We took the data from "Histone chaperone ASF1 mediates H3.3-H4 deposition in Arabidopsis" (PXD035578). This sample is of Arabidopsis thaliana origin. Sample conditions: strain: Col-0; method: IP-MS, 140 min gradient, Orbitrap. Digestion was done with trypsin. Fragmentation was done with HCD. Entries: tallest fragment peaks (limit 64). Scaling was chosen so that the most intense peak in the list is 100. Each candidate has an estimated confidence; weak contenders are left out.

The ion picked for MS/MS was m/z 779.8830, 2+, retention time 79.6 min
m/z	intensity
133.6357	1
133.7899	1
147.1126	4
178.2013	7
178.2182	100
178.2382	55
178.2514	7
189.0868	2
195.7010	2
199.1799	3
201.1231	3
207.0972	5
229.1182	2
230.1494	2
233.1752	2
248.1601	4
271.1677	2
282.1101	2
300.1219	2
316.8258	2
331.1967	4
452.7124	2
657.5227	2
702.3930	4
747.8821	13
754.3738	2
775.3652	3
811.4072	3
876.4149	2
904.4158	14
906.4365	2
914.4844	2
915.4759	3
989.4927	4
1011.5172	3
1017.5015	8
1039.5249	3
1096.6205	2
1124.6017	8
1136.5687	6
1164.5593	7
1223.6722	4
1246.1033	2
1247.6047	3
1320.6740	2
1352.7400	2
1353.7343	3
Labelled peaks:
ion	m/z
y1 +K	147.11
y2 +T	248.16
b7	775.37
b8 +E	904.42
b8 2+	452.71
b9 +I	1017.50
b10 +F	1164.56
y2-H2O	230.15
y3-CH4SO	331.20
b11-CH4SO	1247.60
a8	876.41
a10	1136.57
parent-CH4SO 2+	747.88
Ranking:
1. LRDGGFEEIFM(+15.99)TK	high, 90%
Theoretical neutral mass: 1557.7497 Da
Precursor error: +1.1 ppm
Matched intensity: 22%
Bond coverage: 6 of 12
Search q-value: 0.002
Order not fixed by the main ion series: L1-E7